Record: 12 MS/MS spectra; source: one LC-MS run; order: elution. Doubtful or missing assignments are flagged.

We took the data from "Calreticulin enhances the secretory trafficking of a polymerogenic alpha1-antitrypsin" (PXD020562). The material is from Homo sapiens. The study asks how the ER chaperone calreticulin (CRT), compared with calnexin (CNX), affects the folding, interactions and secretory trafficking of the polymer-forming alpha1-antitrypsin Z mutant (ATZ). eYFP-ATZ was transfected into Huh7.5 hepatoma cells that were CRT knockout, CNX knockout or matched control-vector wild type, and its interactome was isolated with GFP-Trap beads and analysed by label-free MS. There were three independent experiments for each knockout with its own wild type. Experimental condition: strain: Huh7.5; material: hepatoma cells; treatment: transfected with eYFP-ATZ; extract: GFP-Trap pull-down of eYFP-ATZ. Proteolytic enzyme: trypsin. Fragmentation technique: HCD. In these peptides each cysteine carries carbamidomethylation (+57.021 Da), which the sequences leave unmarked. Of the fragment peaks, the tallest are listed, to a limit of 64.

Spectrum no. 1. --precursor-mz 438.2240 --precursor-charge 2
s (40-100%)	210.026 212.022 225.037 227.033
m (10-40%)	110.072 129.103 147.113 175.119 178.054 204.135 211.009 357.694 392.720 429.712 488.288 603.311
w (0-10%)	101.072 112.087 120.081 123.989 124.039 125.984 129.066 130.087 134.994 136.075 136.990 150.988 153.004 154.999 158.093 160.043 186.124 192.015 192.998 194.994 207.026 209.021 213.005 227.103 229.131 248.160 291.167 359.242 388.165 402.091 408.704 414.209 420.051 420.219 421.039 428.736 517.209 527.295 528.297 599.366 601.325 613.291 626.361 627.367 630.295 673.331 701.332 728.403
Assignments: nothing assigned
Top candidate: unknown

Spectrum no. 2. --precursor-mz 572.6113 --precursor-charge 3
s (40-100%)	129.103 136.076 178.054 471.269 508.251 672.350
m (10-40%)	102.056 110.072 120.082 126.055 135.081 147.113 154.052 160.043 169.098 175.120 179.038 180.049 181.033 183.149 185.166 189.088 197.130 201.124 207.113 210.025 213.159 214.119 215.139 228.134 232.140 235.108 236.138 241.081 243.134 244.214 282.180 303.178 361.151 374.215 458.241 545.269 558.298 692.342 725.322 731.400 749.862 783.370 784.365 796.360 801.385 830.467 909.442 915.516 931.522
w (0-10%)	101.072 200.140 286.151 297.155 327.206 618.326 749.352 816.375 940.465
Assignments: y1 +R (175.120) | y3 +GA (303.178) | y4 +A (374.215) | y5 +P (471.269) | y5²⁺ (236.138) | y6 +S (558.298) | y7 +N (672.350) | y8 +E (801.385) | b2 +VN (214.119) | b3 +L (327.206) | b8 (816.375) | y3-NH3 (286.151) | y8-H2O (783.370) | y8-NH3 (784.365) | int(PAGA) (297.155) | imm. E (102.056)
Top candidate: VNLEESSGVENSPAGAR
ID confidence: 0.99
Formula: C69H114N22O29 | Mass error: -0.1 ppm | Bonds covered: 10 of 16

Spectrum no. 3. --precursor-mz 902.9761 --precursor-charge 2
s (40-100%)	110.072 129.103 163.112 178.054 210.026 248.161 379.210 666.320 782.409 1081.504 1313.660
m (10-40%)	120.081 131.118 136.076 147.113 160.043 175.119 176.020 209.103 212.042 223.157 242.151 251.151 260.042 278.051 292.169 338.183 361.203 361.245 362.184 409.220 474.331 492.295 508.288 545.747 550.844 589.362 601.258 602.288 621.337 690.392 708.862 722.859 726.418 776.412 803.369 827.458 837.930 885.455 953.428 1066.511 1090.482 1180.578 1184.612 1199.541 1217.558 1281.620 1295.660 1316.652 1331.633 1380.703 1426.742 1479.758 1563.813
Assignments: y1 +K (147.113) | y2 +T (248.161) | y3 +I (361.245) | y4 +I (474.331) | y5 +D (589.362) | y6 +H (726.418) | y7 +T (827.458) | y10 +N[Deamidated]EL (1184.612) | y11 +E (1313.660) | y12 +L (1426.742) | y13 +H (1563.813) | y13²⁺ (782.409) | b2 +LQ (242.151) | b3 +H (379.210) | b4 +L (492.295) | b5 +E (621.337) | b11 (1331.633) | b11²⁺ (666.320) | b12²⁺ +I (722.859) | y1-H2O (129.103) | y11-H2O (1295.660) | y14-NH3²⁺ (837.930) | b3-H2O (361.203) | b3-NH3 (362.184) | int(HL-CO) (223.157) | int(HL) (251.151) | imm. H (110.072)
Top candidate: LQHLEN[Deamidated]ELTHDIITK
ID confidence: 0.95
Formula: C79H129N21O27 | Mass error: +0.5 ppm | Bonds covered: 11 of 14

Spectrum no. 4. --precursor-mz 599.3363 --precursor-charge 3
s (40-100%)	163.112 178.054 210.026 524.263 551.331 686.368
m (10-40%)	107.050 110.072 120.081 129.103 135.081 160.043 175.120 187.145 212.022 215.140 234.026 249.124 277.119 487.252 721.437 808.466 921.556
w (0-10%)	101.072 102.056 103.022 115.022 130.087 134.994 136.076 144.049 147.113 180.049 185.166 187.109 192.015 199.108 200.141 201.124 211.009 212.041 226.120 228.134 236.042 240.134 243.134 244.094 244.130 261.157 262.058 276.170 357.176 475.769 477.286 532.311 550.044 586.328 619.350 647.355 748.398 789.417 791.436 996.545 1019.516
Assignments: y1 +K (147.113) | y2 +N (261.157) | y4 +PE (487.252) | y4²⁺ (244.130) | y13²⁺ (791.436) | b2 +TI (215.140) | b8²⁺ (475.769) | b9²⁺ +L (532.311) | y1-H2O (129.103) | y1-NH3 (130.087) | a2 (187.145) | imm. E (102.056) | imm. H (110.072) | imm. F (120.081)
Top candidate: TIIKDIHELFVPENK
ID confidence: 0.90
Formula: C83H134N20O24 | Mass error: -0.5 ppm | Bonds covered: 6 of 14

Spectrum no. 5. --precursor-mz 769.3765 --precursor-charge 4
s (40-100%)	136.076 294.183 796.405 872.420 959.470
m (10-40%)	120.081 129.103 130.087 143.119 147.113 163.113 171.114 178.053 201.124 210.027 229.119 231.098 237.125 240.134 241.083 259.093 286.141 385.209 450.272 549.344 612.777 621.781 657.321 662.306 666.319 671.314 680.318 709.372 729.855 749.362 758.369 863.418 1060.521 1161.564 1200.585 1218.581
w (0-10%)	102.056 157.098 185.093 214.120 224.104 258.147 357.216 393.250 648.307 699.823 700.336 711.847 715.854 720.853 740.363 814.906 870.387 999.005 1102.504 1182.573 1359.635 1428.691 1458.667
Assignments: nothing assigned
Top candidate: no peptide assigned

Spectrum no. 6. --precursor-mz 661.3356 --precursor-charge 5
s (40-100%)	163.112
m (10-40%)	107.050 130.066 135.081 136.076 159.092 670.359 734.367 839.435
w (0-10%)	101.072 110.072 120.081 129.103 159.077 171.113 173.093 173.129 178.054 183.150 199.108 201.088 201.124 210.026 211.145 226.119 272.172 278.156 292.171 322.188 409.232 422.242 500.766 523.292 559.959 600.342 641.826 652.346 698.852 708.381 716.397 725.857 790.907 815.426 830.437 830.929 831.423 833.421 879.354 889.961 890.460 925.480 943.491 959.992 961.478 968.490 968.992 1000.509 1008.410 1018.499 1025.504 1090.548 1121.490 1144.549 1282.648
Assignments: y15²⁺ (833.421) | b2 +IS (201.124) | y19-H2O²⁺ (1000.509) | a2 (173.129) | imm. Q (101.072)
Top candidate: ISEEQQQLQQALAPAQASSNSSTPTRMRSR at M+2
ID confidence: 0.25
Close rivals: AVEPAQQYDM[Oxidation]FNIYIKRAAEIYGVTHTR at M+2 0.20; other 0.55
More than one sequence is compatible with the scan.

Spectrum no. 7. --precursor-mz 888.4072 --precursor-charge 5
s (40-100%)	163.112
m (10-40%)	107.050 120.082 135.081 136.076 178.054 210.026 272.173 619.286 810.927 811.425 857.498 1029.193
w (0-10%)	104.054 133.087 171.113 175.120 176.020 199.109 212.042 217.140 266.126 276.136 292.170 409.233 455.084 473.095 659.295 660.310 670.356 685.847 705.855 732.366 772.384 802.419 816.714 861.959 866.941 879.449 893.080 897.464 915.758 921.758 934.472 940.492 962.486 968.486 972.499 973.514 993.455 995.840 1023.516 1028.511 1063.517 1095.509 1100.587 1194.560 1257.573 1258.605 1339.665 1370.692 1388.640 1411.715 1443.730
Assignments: y1 +R (175.120) | y6 (619.286) | y7 +I (732.366) | y9 +TT (934.472) | y10 +E (1063.517) | y11 +M (1194.560) | b2 +HQ (266.126) | b22³⁺ (816.714) | b25³⁺ +IDS (921.758) | imm. M (104.054) | imm. F (120.082) | imm. Y (136.076)
Top candidate: HQPVPQLQAHSTPHPDDFANDDIDSYMIAMETTIGNEGSR at M+3
ID confidence: 0.50
Close rivals: HQPVPQLQAHSTPHPDDFAN[Deamidated]DDIDSYMIAMETTIGNEGSR at M+2 0.05; other 0.45
A deamidated peptide is hard to tell from a heavier isotope of the unmodified one.

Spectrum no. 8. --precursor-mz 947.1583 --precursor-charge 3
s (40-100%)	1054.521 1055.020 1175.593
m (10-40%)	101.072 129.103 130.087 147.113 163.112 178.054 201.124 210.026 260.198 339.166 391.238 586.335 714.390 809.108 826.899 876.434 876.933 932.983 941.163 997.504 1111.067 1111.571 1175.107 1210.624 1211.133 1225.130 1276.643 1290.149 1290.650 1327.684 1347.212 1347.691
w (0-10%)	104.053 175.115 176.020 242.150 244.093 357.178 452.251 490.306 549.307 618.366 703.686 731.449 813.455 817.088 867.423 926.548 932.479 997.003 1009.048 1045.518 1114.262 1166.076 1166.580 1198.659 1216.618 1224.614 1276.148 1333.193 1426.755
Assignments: y1 +K (147.113) | y2 +L (260.198) | y3 +M (391.238) | y4 +V (490.306) | y5 +Q (618.366) | y6 +I (731.449) | b9 (997.504) | b15²⁺ (826.899) | b16²⁺ +V (876.434) | b17²⁺ +L (932.983) | b18²⁺ +Q (997.003) | b19²⁺ +D (1054.521) | b20²⁺ +I (1111.067) | b21²⁺ +Q (1175.107) | b22²⁺ +V (1224.614) | b23²⁺ +M (1290.149) | y1-H2O (129.103) | y1-NH3 (130.087) | y12-H2O (1426.755) | b16-H2O²⁺ (867.423) | b19-H2O²⁺ (1045.518) | b21-H2O²⁺ (1166.076) | b21-NH3²⁺ (1166.580) | a2 (201.124) | parent-NH3³⁺ (941.163) | int(LQD) (357.178) | imm. Q (101.072) | imm. M (104.053) | b16²⁺ 13C (876.933) | b19²⁺ 13C (1055.020) | b20²⁺ 13C (1111.571) | b23²⁺ 13C (1290.650)
Top candidate: EVADEVTRPRPSGEEVLQDIQVMLK at M+1
ID confidence: 0.90
Formula: C121H204N34O42S | Bonds covered: 11 of 24

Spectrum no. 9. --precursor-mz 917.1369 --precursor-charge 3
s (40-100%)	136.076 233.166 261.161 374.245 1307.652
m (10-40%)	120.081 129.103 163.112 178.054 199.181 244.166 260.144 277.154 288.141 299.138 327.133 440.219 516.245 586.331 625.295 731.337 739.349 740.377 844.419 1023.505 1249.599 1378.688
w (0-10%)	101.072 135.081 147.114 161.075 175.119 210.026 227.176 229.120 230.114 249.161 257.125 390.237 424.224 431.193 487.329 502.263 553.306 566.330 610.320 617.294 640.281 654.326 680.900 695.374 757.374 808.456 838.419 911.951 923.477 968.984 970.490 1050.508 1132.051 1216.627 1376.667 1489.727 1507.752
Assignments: y1 +K (147.114) | y4 +QYK (566.330) | y5 +E (695.374) | y6 +L (808.456) | y7 +D (923.477) | y11 (1307.652) | y11²⁺ (654.326) | y12 +A (1378.688) | y13 +Q[Deamidated] (1507.752) | y17²⁺ (968.984) | y18²⁺ +Y (1050.508) | y19²⁺ +Y (1132.051) | b2 +LF (261.161) | b3 +L (374.245) | b4 +I (487.329) | y1-H2O (129.103) | y13-H2O (1489.727) | a2 (233.166) | int(LI-CO) (199.181) | int(LI) (227.176) | int(DL) (229.120) | int(TQ) (230.114) | int(IY-CO) (249.161) | int(IY) (277.154) | int(YY-CO) (299.138) | int(YY) (327.133) | int(LIY) (390.237) | int(IYY) (440.219) | int(LIYY) (553.306) | imm. Q (101.072) | imm. F (120.081) | imm. Y (136.076)
Top candidate: LFLIYYISTQQ[Deamidated]APSEADLEQYKK
ID confidence: 0.70
Close rivals: LFLIYYISTQ[Deamidated]QAPSEADLEQYKK 0.25
The fragments leave the site open.

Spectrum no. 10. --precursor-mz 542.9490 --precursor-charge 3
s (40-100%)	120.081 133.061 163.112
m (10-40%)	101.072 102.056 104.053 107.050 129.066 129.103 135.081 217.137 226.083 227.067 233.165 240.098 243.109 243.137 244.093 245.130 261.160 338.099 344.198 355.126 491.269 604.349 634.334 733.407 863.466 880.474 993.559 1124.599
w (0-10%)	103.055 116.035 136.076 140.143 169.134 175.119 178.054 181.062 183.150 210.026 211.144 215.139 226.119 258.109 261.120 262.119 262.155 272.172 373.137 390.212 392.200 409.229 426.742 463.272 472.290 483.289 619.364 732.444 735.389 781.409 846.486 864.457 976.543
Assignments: y1 +N (133.061) | y2 +Q (261.120) | b2 +FN (262.119) | b3 +K (390.212) | b5 +PF (634.334) | b6 +V (733.407) | b7 +F (880.474) | b8 +L (993.559) | b9 +M (1124.599) | y1-NH3 (116.035) | y2-H2O (243.109) | y2-NH3 (244.093) | y3-NH3 (373.137) | int(PFV) (344.198) | int(FLM) (392.200) | int(KPFV) (472.290) | int(PFVF) (491.269) | int(PFVFL) (604.349) | int(PFVFLM) (735.389) | imm. Q (101.072) | imm. E (102.056) | imm. M (104.053) | imm. F (120.081)
Top candidate: FNKPFVFLMIEQN
ID confidence: 0.99
Formula: C78H115N17O19S | Mass error: -1.5 ppm | Bonds covered: 9 of 12

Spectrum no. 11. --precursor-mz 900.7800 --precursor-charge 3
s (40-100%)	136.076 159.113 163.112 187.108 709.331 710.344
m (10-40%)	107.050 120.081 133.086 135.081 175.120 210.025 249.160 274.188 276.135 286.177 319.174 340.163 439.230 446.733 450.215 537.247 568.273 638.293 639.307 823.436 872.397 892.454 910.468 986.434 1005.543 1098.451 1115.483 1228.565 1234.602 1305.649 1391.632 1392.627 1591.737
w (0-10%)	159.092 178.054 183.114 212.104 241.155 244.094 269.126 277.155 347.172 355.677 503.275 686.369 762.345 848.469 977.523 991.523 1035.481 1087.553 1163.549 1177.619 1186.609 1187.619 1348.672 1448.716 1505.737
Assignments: y1 +R (175.120) | y3 +GS (319.174) | y4 +M (450.215) | y5 +S (537.247) | y5²⁺ (269.126) | y6 +T (638.293) | y7 +A (709.331) | y8 +Y (872.397) | y9 +N (986.434) | y10 +E (1115.483) | y11 +L (1228.565) | y12 +Y (1391.632) | y14 +SI (1591.737) | b2 +SV (187.108) | b3 +V (286.177) | y10-NH3 (1098.451) | b14-H2O (1177.619) | a2 (159.113) | int(PGG) (212.104) | int(EN) (244.094) | int(IY-CO) (249.160) | int(IY) (277.155) | int(PGGGA) (340.163) | int(PGGGAV) (439.230) | imm. Y (136.076) | y12 13C (1392.627)
Top candidate: SVVPGGGAVEAALSIYLENYATSMGSR at M+1
ID confidence: 0.85
Close rivals: other 0.15
Formula: C117H187N31O40S | Bonds covered: 14 of 26

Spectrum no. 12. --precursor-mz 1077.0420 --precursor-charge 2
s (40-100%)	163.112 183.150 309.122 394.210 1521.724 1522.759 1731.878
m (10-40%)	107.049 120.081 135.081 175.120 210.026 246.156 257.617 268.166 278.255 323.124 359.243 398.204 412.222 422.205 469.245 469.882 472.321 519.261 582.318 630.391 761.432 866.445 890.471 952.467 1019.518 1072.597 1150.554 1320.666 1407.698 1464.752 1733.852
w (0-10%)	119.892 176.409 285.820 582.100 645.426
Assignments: y1 +R (175.120) | y2 +A (246.156) | y3 +L (359.243) | y4 +L (472.321) | y6 +SA (630.391) | y7 +M (761.432) | y8 +E (890.471) | y9 +E (1019.518) | y10 +M (1150.554) | y12 +GL (1320.666) | y13 +S (1407.698) | y15 +GG (1521.724) | y17 +PL (1731.878) | y17²⁺ (866.445) | b4 (309.122) | b5 +L (422.205) | b6 +P (519.261) | a5 (394.210) | int(GPL) (268.166) | int(PLGGS) (412.222) | int(PLGGSG) (469.245)
Top candidate: GN[Ammonia-loss]GPLPLGGSGLMEEMSALLAR
ID confidence: 0.70
Close rivals: other 0.30